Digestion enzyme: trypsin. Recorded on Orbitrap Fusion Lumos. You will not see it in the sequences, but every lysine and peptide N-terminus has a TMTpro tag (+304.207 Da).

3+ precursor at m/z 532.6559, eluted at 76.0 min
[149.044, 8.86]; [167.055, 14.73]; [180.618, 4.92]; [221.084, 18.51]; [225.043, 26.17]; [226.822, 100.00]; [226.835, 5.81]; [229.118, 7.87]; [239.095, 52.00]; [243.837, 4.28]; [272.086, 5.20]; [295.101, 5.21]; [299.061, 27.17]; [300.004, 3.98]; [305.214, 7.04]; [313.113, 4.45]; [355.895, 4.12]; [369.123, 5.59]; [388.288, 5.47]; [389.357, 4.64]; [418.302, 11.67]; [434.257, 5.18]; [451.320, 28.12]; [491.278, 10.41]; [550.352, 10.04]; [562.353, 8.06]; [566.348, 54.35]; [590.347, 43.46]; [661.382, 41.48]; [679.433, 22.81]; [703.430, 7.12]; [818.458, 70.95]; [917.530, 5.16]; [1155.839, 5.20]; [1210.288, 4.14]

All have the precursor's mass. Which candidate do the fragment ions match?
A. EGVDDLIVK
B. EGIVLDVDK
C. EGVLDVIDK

The answer is EGVLDVIDK, option C. A count of matched b and y ions gives 4 for A, 5 for B and 9 for C.

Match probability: 99%
Peak labels: y1 = 451.32; y2 = 566.35; y3 = 679.43; b1 = 434.26; b2 = 491.28; b3 = 590.35; b4 = 703.43; b5 = 818.46; b6 = 917.53; a3 = 562.35; intact tag = 305.21